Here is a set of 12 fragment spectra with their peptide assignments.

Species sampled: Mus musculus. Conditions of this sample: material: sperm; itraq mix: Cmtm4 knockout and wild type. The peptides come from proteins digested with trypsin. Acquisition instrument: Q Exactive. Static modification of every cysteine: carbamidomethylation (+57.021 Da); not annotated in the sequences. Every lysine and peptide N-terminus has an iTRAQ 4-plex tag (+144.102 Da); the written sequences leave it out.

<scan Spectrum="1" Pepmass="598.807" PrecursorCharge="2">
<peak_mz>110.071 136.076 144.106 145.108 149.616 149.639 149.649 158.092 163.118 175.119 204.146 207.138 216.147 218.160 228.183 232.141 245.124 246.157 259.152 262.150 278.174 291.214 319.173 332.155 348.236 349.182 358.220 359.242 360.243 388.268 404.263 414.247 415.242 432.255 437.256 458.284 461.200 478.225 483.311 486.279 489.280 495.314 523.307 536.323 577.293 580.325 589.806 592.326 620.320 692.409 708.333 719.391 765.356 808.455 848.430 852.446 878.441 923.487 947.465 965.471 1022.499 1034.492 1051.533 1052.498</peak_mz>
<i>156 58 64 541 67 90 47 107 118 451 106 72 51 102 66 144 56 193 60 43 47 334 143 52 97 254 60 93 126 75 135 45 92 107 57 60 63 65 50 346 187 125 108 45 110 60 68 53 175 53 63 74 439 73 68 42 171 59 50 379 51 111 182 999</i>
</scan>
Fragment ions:
- y_1, 175.119
- y_2, 262.150
- y_3, 349.182
- y_4, 478.225
- y_5, 577.293
- y_6, 708.333
- y_7, 765.356
- y_8, 878.441
- y_9, 965.471
- b_1, 232.141
- b_2, 319.173
- b_3, 432.255
- b_4, 489.280
- b_5, 620.320
- b_6, 719.391
- b_7, 848.430
- b_9, 1022.499
- y_1-NH3, 158.092
- y_2-NH3, 245.124
- y_3-NH3, 332.155
- y_4-NH3, 461.200
- y_9-H2O, 947.465
- b_3-H2O, 414.247
- a_1, 204.146
- a_3, 404.263
- a_5, 592.326
- parent-H2O++, 589.806
- intact tag, 145.108
Best hit: SSLGMVESSR
Confidence: 0.99
Other contenders: none close
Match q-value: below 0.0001
Protein: GATOR2 complex protein MIOS (Mios, Q8VE19)
Order not shown by the fragments: none

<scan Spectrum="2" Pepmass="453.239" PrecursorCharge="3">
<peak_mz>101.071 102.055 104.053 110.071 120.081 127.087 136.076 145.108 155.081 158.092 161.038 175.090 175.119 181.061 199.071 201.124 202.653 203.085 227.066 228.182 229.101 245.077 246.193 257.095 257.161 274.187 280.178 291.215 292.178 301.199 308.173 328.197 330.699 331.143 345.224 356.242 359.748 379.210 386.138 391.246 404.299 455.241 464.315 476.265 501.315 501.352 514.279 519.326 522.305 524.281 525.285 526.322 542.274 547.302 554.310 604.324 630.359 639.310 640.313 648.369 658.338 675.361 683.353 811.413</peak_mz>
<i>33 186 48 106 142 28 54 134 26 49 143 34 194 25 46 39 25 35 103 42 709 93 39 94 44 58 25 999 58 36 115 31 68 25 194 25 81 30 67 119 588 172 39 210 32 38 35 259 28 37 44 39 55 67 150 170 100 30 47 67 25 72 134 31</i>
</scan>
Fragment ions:
- y_1, 175.119
- y_2, 274.187
- y_3, 345.224
- y_4, 476.265
- y_5, 547.302
- y_6, 604.324
- y_7, 675.361
- b_1, 308.173
- b_2, 455.241
- b_3, 554.310
- b_4, 683.353
- b_6, 811.413
- y_1-NH3, 158.092
- y_2-NH3, 257.161
- y_3-NH3, 328.197
- y_7-NH3, 658.338
- a_1, 280.178
- internal AGAM, 331.143
- immonium E, 102.055
- immonium M, 104.053
- immonium F, 120.081
- immonium Y, 136.076
- intact tag, 145.108
Best hit: YFVEAGAMAVR
Confidence: 0.99
Other contenders: none close
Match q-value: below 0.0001
Order not shown by the fragments: none

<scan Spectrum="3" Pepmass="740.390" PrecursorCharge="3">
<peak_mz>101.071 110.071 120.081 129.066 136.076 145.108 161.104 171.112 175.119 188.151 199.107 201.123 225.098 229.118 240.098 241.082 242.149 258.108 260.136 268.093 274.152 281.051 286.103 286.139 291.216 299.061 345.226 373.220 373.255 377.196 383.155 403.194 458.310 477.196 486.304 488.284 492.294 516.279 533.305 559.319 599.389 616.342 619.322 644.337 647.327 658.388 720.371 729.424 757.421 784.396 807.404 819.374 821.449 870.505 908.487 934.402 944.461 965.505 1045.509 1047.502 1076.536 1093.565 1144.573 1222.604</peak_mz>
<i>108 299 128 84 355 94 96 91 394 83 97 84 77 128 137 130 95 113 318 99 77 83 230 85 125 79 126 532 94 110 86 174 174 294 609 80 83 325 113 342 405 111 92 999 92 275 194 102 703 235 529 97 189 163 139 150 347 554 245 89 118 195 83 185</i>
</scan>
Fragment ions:
- y_1, 175.119
- y_3, 377.196
- y_5, 619.322
- y_6, 720.371
- y_7, 807.404
- y_8, 944.461
- y_9, 1045.509
- y_10, 1144.573
- b_1, 260.136
- b_2, 373.220
- b_3, 486.304
- b_4, 599.389
- a_2, 345.226
- a_3, 458.310
- internal PTYD, 477.196
- immonium H, 110.071
- immonium Y, 136.076
- intact tag, 145.108
Best hit: DIILPTYDVTHSTLEAMR
Confidence: 0.99
Other contenders: none close
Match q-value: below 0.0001
Protein: Protein O-glucosyltransferase 3 (Poglut3, G5E897)
Order not shown by the fragments: P5-D8, L14-E15, A16-M17

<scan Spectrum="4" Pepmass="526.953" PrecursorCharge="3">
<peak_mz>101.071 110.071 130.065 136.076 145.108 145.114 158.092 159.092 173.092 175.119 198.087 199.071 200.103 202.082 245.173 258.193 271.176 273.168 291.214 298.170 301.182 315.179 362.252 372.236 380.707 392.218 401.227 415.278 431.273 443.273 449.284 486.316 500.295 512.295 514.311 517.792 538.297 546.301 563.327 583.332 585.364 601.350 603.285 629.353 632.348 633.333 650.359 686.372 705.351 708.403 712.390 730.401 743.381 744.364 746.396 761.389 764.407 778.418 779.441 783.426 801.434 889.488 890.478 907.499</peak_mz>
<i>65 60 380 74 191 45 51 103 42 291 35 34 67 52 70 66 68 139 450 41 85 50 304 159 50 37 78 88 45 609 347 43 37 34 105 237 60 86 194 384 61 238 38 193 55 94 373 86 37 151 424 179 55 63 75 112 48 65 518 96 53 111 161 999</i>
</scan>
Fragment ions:
- y_1, 291.214
- y_2, 362.252
- y_3, 449.284
- y_4, 563.327
- y_5, 650.359
- y_6, 778.418
- b_1, 258.193
- b_2, 372.236
- b_3, 443.273
- b_4, 629.353
- b_5, 730.401
- b_6, 801.434
- y_3-H2O, 431.273
- y_4-NH3, 546.301
- y_5-H2O, 632.348
- y_5-NH3, 633.333
- y_6-NH3, 761.389
- y_6-H2O++, 380.707
- b_5-H2O, 712.390
- b_6-H2O, 783.426
- a_3, 415.278
- internal TA, 173.092
- internal AQ, 200.103
- internal SN, 202.082
- immonium Q, 101.071
- immonium W, 159.092
- intact tag, 145.108
Best hit: INAWTAQSNSAK
Confidence: 0.99
Other contenders: none close
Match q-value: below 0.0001
Protein: Lactadherin (Mfge8, P21956)
Order not shown by the fragments: none

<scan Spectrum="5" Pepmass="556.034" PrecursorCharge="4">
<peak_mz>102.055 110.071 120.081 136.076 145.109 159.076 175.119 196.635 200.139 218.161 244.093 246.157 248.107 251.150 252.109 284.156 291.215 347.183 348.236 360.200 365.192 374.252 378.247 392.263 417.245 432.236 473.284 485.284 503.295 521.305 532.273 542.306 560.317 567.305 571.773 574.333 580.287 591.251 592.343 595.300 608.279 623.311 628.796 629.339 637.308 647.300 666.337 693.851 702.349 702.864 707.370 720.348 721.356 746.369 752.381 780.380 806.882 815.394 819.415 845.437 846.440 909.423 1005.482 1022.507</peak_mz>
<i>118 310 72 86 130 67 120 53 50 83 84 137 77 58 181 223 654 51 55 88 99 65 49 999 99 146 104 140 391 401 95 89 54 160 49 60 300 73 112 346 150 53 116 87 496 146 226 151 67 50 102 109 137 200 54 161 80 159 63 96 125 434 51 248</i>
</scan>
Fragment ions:
- y_1, 291.215
- y_2, 392.263
- y_2++, 196.635
- y_3, 521.305
- y_4, 592.343
- y_5, 707.370
- b_1, 246.157
- b_2, 432.236
- b_3, 595.300
- b_4, 666.337
- b_5, 780.380
- b_6, 909.423
- b_7, 1022.507
- b_8++, 580.287
- b_9++, 637.308
- b_10++, 693.851
- b_12++, 815.394
- y_2-H2O, 374.252
- y_3-H2O, 503.295
- y_4-H2O, 574.333
- b_7-NH3, 1005.482
- b_8-NH3++, 571.773
- b_9-NH3++, 628.796
- b_12-NH3++, 806.882
- a_1, 218.161
- a_3, 567.305
- a_5, 752.381
- internal NE, 244.093
- internal IH, 251.150
- internal HN, 252.109
- internal IHN, 365.192
- immonium E, 102.055
- immonium H, 110.071
- immonium Y, 136.076
- intact tag, 145.109
Best hit: TWYANEIHNLQDAETK
Confidence: 0.99
Other contenders: none close
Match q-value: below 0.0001
Order not shown by the fragments: none

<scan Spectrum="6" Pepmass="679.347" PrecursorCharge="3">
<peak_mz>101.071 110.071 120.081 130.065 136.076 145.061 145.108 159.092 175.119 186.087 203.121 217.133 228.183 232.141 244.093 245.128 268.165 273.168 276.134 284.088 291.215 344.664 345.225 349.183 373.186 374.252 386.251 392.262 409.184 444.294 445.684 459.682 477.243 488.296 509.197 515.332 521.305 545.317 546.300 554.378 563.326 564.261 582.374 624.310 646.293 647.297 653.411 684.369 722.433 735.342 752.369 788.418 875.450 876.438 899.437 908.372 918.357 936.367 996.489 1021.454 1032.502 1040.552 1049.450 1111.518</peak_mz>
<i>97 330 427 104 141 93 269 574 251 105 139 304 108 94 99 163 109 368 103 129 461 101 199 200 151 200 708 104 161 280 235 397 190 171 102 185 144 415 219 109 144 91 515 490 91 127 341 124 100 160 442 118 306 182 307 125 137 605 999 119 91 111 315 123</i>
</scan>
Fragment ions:
- y_1, 175.119
- y_3, 349.183
- y_4, 477.243
- y_5, 624.310
- y_6, 752.369
- y_7, 899.437
- y_8, 996.489
- y_9, 1111.518
- b_1, 273.168
- b_2, 386.251
- b_4, 582.374
- b_5, 653.411
- b_9, 1040.552
- y_6-NH3, 735.342
- b_6-H2O, 722.433
- a_4, 554.378
- internal PVA, 268.165
- internal PFQ, 373.186
- immonium Q, 101.071
- immonium F, 120.081
- intact tag, 145.108
Best hit: QLPVASGQDPFQFQSSR
Confidence: 0.99
Other contenders: none close
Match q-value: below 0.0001
Protein: Lamin tail domain-containing protein 2 (Lmntd2, Q0VET5)
Order not shown by the fragments: P3-V4, S6-Q8

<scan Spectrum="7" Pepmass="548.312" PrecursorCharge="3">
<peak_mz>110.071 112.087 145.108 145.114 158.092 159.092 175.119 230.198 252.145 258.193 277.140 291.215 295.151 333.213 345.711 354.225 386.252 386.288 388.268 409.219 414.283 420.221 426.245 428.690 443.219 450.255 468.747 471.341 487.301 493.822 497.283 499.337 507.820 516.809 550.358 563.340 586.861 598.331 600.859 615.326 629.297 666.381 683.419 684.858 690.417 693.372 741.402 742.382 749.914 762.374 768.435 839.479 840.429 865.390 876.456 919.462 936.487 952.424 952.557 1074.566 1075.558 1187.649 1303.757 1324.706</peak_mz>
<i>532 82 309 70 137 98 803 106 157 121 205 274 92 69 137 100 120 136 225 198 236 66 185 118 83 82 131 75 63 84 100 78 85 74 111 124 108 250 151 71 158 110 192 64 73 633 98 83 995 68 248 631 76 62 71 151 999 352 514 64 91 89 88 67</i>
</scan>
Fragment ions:
- y_1, 175.119
- y_3, 443.219
- y_4, 629.297
- y_5, 742.382
- y_6++, 420.221
- y_7, 936.487
- y_7++, 468.747
- y_9++, 615.326
- y_11++, 693.372
- b_1, 258.193
- b_3, 414.283
- b_5++, 354.225
- b_8++, 507.820
- b_9++, 600.859
- b_10++, 666.381
- y_1-NH3, 158.092
- y_2-NH3, 295.151
- y_7-NH3, 919.462
- y_8-NH3, 1075.558
- y_11-NH3++, 684.858
- b_5-NH3, 690.417
- b_5-NH3++, 345.711
- a_1, 230.198
- a_3, 386.288
- internal GVHR, 450.255
- internal PPLWMH, 762.374
- immonium H, 110.071
- immonium R-NH3, 112.087
- immonium W, 159.092
- intact tag, 145.108
Best hit: LGVHRPPLWMHR
Confidence: 0.99
Other contenders: none close
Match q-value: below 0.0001
Protein: Cylicin-2 (Cylc2, A0A571BEE2)
Order not shown by the fragments: G2-V3, H4-R5

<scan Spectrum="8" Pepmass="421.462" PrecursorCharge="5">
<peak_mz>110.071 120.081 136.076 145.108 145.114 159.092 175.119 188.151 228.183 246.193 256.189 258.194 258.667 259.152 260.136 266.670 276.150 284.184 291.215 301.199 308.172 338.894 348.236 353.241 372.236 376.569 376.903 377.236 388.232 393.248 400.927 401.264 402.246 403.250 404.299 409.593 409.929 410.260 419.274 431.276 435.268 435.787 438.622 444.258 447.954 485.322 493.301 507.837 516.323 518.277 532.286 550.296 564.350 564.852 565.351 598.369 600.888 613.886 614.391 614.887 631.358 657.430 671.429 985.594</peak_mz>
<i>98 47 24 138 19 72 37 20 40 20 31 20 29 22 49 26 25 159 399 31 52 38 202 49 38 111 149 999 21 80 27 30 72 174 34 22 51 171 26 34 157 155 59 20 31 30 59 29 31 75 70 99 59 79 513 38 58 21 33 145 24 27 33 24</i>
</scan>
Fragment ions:
- y_1, 291.215
- y_2, 348.236
- y_3, 435.268
- y_4, 550.296
- b_1, 260.136
- b_2++, 266.670
- b_5++, 507.837
- b_5+++, 338.894
- b_6++, 565.351
- b_6+++, 377.236
- b_7++, 614.887
- b_7+++, 410.260
- b_8++, 671.429
- b_8+++, 447.954
- y_4-H2O, 532.286
- y_5-H2O, 631.358
- internal KD, 388.232
- internal PLKD, 598.369
- intact tag, 145.108
Best hit: DKPLKDVIIVDSGK
Confidence: 0.99
Other contenders: none close
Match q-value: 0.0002
Protein: Peptidyl-prolyl cis-trans isomerase B (Ppib, P24369)
Order not shown by the fragments: P3-K5, I9-V10

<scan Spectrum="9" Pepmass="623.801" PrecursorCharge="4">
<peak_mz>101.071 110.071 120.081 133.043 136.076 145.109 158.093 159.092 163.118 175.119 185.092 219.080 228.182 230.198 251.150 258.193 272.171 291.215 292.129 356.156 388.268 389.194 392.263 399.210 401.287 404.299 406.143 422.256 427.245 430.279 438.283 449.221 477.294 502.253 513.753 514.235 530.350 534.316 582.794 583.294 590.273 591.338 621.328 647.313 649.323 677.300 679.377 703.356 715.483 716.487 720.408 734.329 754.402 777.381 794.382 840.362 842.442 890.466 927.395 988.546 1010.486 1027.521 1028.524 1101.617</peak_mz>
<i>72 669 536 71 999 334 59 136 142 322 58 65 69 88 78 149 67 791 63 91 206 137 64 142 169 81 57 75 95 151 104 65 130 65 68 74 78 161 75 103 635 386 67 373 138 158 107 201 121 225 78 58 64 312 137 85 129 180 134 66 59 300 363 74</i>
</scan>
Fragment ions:
- y_1, 291.215
- y_2, 477.294
- y_3, 534.316
- y_4, 591.338
- y_5, 754.402
- b_3, 502.253
- b_4, 649.323
- b_5, 777.381
- b_5++, 389.194
- b_6, 890.466
- a_4, 621.328
- internal PS, 185.092
- internal YQ, 292.129
- internal PSGN, 356.156
- immonium Q, 101.071
- immonium H, 110.071
- immonium F, 120.081
- immonium Y, 136.076
- immonium W, 159.092
- intact tag, 145.109
Best hit: HYGFQLYQSDPSGNYGGWK
Confidence: 0.99
Other contenders: none close
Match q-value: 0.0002
Protein: Proteasome subunit alpha type-4 (Psma4, Q9R1P0)
Order not shown by the fragments: H1-G3, Y7-N14

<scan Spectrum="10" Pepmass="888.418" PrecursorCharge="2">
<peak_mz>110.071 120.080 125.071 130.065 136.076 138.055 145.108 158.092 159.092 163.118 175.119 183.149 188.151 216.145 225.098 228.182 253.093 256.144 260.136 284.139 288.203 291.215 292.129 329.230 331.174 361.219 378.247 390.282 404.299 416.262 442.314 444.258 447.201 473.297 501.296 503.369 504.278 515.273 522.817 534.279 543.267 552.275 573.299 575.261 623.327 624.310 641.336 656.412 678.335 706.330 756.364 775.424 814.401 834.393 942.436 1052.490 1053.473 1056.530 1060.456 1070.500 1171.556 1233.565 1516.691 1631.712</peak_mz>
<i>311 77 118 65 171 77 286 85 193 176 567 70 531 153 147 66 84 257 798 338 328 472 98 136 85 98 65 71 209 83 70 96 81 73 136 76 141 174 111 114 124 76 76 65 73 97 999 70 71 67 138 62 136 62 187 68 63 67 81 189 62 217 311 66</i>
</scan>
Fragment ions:
- y_1, 175.119
- y_2, 288.203
- y_4, 504.278
- y_5, 641.336
- y_6, 756.364
- y_7, 942.436
- y_8, 1070.500
- y_9, 1233.565
- y_11, 1516.691
- b_1, 260.136
- b_3, 543.267
- b_4, 706.330
- b_5, 834.393
- y_1-NH3, 158.092
- y_5-H2O, 623.327
- y_5-NH3, 624.310
- y_8-H2O, 1052.490
- y_8-NH3, 1053.473
- a_3, 515.273
- a_4, 678.335
- internal HS, 225.098
- internal DH, 253.093
- internal PW-CO, 256.144
- internal PW, 284.139
- internal YQ, 292.129
- internal PWY, 447.201
- internal PWYQ, 575.261
- immonium H, 110.071
- immonium Y, 136.076
- immonium W, 159.092
- intact tag, 145.108
Best hit: DPWYQWDHSELR
Confidence: 0.99
Other contenders: none close
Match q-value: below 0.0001
Order not shown by the fragments: P2-W3, S9-E10

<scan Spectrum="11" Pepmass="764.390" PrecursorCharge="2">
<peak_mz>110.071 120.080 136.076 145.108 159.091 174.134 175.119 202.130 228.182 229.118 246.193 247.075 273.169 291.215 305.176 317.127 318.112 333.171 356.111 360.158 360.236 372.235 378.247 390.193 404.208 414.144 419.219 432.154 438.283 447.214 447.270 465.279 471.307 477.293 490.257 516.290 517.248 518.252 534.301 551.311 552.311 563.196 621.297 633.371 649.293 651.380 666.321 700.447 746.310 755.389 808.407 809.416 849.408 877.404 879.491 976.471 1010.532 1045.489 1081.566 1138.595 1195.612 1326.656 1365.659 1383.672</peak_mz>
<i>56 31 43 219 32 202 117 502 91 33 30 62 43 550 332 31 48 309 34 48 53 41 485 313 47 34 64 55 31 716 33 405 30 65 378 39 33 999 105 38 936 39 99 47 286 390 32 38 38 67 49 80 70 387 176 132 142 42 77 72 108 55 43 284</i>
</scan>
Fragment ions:
- y_1, 291.215
- y_2, 378.247
- y_3, 465.279
- y_4, 552.311
- y_5, 651.380
- y_7, 879.491
- y_8, 1010.532
- y_9, 1081.566
- y_10, 1138.595
- y_11, 1195.612
- y_12, 1326.656
- b_1, 202.130
- b_2, 333.171
- b_3, 390.193
- b_4, 447.214
- b_5, 518.252
- b_6, 649.293
- b_8, 877.404
- b_9, 976.471
- y_2-H2O, 360.236
- y_3-H2O, 447.270
- y_4-H2O, 534.301
- y_5-H2O, 633.371
- b_7-H2O, 746.310
- b_10-H2O, 1045.489
- a_1, 174.134
- a_2, 305.176
- a_4, 419.219
- a_5, 490.257
- a_6, 621.297
- a_8, 849.408
- parent-H2O++, 755.389
- internal DL, 229.118
- internal MD, 247.075
- internal MGGA, 317.127
- internal AMD, 318.112
- internal MDL, 360.158
- intact tag, 145.108
Best hit: GMGGAMDLVSSSK
Confidence: 0.99
Other contenders: none close
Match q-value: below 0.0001
Protein: Succinyl-CoA:3-ketoacid coenzyme A transferase 1, mitochondrial (Oxct1, Q9D0K2)
Order not shown by the fragments: D7-L8

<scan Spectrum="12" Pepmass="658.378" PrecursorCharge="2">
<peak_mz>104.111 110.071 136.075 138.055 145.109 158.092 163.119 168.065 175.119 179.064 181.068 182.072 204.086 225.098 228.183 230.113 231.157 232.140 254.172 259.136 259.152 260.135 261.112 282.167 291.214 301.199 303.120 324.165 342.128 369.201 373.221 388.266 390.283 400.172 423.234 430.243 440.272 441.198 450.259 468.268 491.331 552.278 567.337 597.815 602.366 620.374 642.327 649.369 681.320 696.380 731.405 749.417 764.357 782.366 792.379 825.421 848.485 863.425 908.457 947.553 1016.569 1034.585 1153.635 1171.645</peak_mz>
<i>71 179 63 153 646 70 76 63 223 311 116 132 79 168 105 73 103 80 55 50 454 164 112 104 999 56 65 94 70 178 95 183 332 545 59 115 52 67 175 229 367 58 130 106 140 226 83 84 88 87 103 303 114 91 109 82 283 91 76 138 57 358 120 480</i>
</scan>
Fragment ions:
- y_1, 291.214
- y_2, 390.283
- y_3, 491.331
- y_4, 620.374
- y_5, 749.417
- y_6, 848.485
- y_7, 947.553
- y_8, 1034.585
- b_1, 282.167
- b_2, 369.201
- b_3, 468.268
- b_4, 567.337
- b_5, 696.380
- b_6, 825.421
- y_4-H2O, 602.366
- y_5-H2O, 731.405
- y_8-H2O, 1016.569
- b_3-H2O, 450.259
- b_7-H2O, 908.457
- a_1, 254.172
- a_3, 440.272
- parent-H2O++, 649.369
- immonium H, 110.071
- intact tag, 145.109
Best hit: HSVVEETVK
Confidence: 0.99
Other contenders: none close
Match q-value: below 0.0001
Protein: Beta-defensin 20 (Defb20, Q30KP3)
Order not shown by the fragments: none